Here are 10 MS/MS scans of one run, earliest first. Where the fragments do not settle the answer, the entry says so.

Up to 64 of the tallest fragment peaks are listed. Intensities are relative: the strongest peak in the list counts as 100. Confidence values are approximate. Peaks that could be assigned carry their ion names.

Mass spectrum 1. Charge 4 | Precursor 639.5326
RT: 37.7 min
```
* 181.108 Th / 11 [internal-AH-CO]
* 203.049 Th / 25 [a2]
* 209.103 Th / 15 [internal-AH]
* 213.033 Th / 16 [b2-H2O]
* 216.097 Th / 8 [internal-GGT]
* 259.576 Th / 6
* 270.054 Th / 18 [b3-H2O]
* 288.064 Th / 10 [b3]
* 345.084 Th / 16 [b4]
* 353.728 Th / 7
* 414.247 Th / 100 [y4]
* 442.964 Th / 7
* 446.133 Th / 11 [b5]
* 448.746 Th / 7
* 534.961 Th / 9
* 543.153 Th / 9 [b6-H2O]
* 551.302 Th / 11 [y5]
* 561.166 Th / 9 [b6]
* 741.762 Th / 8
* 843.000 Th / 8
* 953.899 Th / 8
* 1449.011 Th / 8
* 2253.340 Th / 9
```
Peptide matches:
#1 C(pyrocam)SGGTDAAHESAAPERSEHAHPAAR, uncertain

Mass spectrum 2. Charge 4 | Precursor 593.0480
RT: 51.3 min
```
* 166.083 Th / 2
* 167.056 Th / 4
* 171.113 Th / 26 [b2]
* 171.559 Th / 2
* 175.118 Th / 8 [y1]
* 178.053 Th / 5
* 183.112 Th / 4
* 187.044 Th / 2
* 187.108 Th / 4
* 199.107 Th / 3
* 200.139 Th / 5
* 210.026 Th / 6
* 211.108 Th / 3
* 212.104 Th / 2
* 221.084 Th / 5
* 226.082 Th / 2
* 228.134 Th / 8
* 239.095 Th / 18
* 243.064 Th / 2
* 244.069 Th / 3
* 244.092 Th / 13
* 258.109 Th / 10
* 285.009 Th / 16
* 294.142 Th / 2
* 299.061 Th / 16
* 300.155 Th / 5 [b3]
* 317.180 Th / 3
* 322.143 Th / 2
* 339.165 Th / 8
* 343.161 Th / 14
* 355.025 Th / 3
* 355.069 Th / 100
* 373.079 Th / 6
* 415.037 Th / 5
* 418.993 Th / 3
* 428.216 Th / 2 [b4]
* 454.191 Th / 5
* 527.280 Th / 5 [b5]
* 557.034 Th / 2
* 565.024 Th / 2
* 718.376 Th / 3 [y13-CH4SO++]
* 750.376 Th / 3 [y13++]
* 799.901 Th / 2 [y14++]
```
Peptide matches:
#1 GLEQVQDVPTSTDRKPTGM(ox)HR isolated at M+1, probable

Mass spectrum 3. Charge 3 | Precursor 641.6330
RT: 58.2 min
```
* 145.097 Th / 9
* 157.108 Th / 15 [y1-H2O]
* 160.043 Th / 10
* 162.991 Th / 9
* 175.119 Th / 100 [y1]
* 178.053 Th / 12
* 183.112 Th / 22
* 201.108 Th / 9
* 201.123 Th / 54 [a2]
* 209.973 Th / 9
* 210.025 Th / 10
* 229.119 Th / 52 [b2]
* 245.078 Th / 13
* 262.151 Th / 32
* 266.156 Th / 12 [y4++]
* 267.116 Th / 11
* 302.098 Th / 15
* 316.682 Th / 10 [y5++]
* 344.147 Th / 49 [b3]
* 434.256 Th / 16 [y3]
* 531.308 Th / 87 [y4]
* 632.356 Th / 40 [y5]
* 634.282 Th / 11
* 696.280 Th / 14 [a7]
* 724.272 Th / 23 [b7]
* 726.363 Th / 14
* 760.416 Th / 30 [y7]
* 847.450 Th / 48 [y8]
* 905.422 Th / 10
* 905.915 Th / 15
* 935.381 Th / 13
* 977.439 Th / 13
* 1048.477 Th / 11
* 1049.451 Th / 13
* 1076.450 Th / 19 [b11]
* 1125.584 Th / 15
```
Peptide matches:
#1 LDDEGATPPSASGATPMKR + a sodium ion in place of a proton (+21.982 Da) (site open), probable

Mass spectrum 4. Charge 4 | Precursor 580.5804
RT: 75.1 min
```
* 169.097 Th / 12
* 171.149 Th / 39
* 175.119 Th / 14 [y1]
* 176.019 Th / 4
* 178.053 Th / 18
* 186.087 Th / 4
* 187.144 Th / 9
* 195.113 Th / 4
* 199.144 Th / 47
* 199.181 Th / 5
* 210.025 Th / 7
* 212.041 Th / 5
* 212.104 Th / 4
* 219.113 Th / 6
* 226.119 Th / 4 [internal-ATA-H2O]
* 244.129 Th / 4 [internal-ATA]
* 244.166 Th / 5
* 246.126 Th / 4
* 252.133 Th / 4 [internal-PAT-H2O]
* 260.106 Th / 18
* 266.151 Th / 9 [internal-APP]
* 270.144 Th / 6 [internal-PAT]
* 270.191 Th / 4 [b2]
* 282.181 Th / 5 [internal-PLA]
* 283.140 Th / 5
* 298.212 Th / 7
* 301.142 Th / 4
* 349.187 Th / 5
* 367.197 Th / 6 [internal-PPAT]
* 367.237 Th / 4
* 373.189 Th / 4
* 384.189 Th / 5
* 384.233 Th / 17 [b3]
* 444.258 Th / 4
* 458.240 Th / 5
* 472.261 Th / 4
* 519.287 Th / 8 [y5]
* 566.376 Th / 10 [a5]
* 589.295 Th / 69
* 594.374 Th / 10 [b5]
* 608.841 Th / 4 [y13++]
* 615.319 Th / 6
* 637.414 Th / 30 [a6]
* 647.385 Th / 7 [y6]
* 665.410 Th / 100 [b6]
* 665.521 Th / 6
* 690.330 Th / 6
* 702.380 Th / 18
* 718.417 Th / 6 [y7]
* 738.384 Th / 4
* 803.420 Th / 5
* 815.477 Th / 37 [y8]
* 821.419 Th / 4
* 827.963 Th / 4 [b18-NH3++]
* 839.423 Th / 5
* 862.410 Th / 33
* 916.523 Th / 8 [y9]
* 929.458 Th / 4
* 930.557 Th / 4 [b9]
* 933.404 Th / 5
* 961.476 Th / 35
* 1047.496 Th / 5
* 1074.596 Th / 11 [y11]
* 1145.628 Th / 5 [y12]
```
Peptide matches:
#1 IRNPLAPPATAAASATPAKSGSLR isolated at M+1, secure

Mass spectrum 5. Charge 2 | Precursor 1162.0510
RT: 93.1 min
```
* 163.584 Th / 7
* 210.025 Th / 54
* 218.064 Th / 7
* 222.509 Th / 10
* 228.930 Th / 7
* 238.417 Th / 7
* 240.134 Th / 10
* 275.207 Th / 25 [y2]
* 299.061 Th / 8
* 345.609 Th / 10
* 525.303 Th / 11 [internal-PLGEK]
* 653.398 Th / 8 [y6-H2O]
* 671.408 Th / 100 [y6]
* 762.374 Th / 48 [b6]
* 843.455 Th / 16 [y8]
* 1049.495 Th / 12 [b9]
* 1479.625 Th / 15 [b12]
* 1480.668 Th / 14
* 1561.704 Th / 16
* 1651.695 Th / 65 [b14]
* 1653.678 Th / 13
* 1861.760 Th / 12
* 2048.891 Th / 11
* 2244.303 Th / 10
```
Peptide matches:
#1 YREVVDGTEWEDGDPLGEKK isolated at M+1, probable

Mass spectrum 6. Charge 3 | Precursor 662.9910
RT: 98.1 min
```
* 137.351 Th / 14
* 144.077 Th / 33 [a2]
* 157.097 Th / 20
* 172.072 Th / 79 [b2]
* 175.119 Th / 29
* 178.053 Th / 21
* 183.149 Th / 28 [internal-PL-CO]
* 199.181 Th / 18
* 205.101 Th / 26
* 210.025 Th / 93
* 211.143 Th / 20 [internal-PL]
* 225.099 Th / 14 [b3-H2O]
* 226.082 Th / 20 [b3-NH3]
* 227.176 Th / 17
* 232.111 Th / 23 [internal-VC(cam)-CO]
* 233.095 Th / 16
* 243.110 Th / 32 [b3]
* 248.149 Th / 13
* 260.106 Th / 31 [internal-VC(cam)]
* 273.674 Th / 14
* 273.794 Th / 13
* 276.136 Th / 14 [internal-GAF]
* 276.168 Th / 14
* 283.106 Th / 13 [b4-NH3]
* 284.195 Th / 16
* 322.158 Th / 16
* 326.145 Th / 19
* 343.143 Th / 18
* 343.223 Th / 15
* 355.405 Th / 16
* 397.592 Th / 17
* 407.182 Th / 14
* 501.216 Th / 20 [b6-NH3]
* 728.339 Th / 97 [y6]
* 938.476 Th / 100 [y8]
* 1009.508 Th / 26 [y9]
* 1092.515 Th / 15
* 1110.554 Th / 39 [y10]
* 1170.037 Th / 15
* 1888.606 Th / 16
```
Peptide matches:
#1 NGAGAFVC(cam)VTAPLPSHMEK isolated at M+1, probable

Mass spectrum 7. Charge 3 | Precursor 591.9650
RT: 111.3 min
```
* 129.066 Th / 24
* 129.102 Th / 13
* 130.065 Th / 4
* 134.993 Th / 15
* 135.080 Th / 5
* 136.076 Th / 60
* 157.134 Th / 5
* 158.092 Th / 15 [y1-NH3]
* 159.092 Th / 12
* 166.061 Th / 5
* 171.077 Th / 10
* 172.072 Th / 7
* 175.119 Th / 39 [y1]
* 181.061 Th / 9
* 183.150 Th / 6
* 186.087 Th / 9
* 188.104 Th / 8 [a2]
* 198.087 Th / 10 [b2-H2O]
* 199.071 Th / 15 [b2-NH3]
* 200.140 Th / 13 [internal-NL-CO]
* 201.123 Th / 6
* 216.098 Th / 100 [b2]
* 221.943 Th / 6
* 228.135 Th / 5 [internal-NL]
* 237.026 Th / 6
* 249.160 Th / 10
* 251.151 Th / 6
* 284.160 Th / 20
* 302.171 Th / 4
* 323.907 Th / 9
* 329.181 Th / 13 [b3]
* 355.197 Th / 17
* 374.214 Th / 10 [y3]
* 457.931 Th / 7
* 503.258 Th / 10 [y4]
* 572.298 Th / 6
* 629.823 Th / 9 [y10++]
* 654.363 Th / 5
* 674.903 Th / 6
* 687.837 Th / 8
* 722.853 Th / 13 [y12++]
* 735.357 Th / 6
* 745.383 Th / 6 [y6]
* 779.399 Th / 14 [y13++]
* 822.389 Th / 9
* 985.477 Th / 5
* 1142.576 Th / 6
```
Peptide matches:
#1 TNLADVEERLEEAQR isolated at M+1, secure

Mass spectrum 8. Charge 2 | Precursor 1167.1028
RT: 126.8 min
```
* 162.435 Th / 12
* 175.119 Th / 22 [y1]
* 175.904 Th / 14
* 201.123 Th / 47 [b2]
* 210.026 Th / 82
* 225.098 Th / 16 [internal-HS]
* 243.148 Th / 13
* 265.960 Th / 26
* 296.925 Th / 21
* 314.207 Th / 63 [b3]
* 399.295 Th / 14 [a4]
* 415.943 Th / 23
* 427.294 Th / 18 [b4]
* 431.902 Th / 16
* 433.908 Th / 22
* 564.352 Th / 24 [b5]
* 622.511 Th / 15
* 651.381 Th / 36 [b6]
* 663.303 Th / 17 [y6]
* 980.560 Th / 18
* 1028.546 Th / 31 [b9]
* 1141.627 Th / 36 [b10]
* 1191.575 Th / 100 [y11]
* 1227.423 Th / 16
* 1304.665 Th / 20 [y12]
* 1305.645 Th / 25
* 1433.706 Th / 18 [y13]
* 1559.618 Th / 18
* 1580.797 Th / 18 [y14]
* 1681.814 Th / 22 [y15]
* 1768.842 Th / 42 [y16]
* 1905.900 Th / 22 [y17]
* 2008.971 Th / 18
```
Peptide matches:
#1 TVLIHSTFELPQGFVASESNR isolated at M+1, secure

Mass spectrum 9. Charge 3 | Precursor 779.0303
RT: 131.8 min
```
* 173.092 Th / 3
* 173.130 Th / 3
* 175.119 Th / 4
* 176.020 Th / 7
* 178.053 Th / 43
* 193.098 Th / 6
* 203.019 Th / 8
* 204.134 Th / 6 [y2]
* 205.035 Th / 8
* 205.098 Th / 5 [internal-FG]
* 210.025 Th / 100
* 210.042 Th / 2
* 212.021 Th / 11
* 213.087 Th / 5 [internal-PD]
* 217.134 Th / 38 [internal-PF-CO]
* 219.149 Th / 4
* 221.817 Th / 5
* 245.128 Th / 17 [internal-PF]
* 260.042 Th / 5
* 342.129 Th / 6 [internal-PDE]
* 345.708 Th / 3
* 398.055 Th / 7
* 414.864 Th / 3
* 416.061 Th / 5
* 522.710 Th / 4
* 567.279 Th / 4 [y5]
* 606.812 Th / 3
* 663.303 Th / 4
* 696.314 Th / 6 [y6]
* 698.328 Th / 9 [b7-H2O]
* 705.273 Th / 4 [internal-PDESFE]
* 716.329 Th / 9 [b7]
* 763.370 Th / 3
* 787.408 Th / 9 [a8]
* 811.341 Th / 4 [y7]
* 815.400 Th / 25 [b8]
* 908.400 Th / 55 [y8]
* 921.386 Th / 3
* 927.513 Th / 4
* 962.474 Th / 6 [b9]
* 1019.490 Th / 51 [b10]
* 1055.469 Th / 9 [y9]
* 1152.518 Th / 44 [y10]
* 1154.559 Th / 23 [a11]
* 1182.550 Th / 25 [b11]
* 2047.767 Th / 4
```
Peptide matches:
#1 DGRSNVSVFGYPFPDESFEGK isolated at M+1, secure

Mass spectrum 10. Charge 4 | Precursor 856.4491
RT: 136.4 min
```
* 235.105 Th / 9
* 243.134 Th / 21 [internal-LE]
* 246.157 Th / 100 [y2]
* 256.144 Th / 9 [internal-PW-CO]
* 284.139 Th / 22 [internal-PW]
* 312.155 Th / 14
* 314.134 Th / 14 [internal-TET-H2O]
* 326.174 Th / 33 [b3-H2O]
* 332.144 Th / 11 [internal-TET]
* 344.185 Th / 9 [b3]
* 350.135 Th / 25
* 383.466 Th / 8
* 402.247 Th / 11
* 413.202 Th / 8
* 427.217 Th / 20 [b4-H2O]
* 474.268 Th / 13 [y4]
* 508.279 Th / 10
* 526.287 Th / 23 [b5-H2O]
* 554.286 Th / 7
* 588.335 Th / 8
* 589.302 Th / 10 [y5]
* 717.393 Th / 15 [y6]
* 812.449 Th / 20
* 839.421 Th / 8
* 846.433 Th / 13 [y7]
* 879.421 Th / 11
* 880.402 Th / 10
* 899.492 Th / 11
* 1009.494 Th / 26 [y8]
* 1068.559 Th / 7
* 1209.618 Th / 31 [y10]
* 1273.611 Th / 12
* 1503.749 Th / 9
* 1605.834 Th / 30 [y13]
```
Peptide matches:
#1 LTETVLEMSPTSVKEAVPWISLYEKDLDAR isolated at M+2, probable

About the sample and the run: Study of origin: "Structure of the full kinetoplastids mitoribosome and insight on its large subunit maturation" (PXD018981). Organisms in this study: Leishmania tarentolae and Trypanosoma cruzi cruzi. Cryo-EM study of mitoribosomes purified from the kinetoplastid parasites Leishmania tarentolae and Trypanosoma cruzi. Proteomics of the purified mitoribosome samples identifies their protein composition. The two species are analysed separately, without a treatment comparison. Proteins were proteolysed with trypsin. Instrument: Q Exactive; fragmentation: HCD.